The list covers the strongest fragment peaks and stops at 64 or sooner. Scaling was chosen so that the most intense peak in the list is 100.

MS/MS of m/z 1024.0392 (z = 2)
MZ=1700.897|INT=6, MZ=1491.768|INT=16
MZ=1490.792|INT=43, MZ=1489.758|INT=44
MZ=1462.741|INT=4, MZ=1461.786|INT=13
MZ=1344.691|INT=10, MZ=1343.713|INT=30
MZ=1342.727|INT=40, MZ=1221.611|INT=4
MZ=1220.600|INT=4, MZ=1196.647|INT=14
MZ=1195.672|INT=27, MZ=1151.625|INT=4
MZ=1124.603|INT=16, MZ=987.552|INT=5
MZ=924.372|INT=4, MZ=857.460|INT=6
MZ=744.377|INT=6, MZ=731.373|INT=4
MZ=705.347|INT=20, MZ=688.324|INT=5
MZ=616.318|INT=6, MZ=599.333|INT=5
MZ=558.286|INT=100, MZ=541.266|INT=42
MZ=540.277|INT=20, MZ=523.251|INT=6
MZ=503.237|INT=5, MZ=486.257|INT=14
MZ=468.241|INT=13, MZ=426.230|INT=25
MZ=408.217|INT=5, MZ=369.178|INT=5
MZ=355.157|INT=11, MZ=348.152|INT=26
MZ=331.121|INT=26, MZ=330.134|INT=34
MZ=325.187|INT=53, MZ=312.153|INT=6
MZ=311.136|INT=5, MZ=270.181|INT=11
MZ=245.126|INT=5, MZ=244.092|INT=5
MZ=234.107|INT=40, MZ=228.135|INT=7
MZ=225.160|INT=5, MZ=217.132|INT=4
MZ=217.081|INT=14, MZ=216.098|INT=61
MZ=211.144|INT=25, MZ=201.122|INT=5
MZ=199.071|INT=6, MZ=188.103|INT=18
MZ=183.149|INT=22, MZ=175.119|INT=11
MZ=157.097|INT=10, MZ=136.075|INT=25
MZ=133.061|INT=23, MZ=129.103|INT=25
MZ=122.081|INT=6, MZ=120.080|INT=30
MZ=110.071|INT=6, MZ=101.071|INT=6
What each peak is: 133.061 (y1 +N); 234.107 (y2 +T); 348.152 (y3 +N); 558.286 (y5 +PL); 705.347 (y6 +F); 157.097 (b2 +GV); 270.181 (b3 +L); 486.257 (b5 +SE); 599.333 (b6 +L); 987.552 (b9 +FQL); 1124.603 (b10 +H); 1342.727 (b12 +AF); 1489.758 (b13 +F); 216.098 (y2-H2O); 217.081 (y2-NH3); 330.134 (y3-H2O); 331.121 (y3-NH3); 540.277 (y5-H2O); 541.266 (y5-NH3); 688.324 (y6-NH3); 468.241 (b5-H2O); 129.103 (a2); 1461.786 (a13); 183.149 (int. PL-CO); 201.122 (int. LS); 211.144 (int. PL); 217.132 (int. FP-CO); 228.135 (int. LN); 245.126 (int. FP); 325.187 (int. PLN); 503.237 (int. HAFF); 101.071 (Q immonium); 110.071 (H immonium); 120.080 (F immonium)
Best hit: GVLSELFQLHAFFPLNTN
Chance of being right: 99%
Modifications: none; Mass error: +3.1 ppm; Bonds covered: 11 of 17; Protein: Acetyl-coenzyme A carboxylase carboxyl transferase subunit beta, chloroplastic (accD, P56765); Location: 471-488; Observed mass: 2046.064 Da; Residues the ladder does not order: G1-V2, S4-E5, F7-L9, A11-F12, P14-L15

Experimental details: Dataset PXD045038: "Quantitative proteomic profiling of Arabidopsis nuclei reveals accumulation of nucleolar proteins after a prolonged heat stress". The sample was taken from Arabidopsis thaliana. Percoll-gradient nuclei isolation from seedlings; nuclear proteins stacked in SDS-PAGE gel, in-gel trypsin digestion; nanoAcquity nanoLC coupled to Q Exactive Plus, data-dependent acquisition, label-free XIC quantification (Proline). Sample conditions: strain: Col-0; material: seedling nuclei; time: 15-day-old seedlings; medium: MS medium with 1% sucrose; extract: nuclear protein extract. Digest: trypsin. Instrument for these spectra: Q Exactive Plus.